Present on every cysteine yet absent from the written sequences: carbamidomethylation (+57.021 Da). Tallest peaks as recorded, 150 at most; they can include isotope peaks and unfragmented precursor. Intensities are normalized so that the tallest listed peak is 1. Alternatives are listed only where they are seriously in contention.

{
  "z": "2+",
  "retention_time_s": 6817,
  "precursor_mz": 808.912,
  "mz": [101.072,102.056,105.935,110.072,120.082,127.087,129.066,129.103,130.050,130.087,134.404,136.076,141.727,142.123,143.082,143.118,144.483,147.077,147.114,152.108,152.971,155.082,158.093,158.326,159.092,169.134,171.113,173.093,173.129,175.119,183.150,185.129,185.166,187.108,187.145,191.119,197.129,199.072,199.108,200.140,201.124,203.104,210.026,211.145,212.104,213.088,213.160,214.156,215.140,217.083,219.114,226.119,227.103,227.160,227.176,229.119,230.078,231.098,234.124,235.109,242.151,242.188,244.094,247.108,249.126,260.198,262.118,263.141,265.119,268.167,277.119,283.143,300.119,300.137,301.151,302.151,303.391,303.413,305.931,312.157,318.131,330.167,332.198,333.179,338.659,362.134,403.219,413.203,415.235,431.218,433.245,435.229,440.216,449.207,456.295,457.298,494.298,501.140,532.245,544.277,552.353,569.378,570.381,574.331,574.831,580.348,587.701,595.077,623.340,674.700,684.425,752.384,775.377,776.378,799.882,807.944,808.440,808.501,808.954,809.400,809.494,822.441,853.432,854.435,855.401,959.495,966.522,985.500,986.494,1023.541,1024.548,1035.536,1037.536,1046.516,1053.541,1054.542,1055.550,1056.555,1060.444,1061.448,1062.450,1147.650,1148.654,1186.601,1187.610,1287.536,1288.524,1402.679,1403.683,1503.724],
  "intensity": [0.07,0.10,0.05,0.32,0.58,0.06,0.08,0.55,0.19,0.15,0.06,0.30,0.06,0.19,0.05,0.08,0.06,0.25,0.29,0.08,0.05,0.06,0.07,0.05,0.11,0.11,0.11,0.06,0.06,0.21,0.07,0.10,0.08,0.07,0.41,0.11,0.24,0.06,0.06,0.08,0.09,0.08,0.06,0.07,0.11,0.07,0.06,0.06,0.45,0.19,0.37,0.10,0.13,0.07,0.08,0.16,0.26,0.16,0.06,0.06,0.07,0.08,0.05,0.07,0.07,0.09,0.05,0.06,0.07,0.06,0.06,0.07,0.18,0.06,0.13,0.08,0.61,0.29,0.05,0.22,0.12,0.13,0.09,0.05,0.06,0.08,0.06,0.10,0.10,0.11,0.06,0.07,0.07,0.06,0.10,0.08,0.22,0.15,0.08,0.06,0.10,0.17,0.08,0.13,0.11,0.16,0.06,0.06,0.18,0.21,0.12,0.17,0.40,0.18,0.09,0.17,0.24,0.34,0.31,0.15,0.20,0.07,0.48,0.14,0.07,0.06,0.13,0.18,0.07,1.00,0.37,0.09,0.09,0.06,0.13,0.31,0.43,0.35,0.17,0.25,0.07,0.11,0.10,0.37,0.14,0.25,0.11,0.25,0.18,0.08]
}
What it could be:
- LTDTYGLTEESFLK, confident, 99%
Mods: none; Backbone bonds with an ion: 12 of 13; From protein: Alanine--tRNA ligase, mitochondrial (AlaRS-m, Q9VRJ1); Protein positions: 445-458; Measured neutral mass: 1615.809 Da
Fragment ions: 147.114 = y1 | 260.198 = y2 | 494.298 = y4 | 623.340 = y5 | 752.384 = y6 | 853.432 = y7 | 966.522 = y8 | 1023.541 = y9 | 1186.601 = y10 | 1402.679 = y12 | 1503.724 = y13 | 215.140 = b2 | 330.167 = b3 | 431.218 = b4 | 129.103 = y1-H2O | 130.087 = y1-NH3 | 242.188 = y2-H2O | 197.129 = b2-H2O | 312.157 = b3-H2O | 413.203 = b4-H2O | 187.145 = a2 | 403.219 = a4 | 300.119 = internal TDT-H2O | 318.131 = internal TDT | 435.229 = internal TYGL | 102.056 = immonium E | 120.082 = immonium F | 136.076 = immonium Y | 854.435 = y7 iso1 | 1024.548 = y9 iso1 | 1187.610 = y10 iso1 | 1403.683 = y12 iso1

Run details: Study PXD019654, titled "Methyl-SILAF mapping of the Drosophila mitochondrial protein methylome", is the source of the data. The sample was sourced from Drosophila melanogaster. The sample was digested using trypsin. Fragmentation technique: HCD.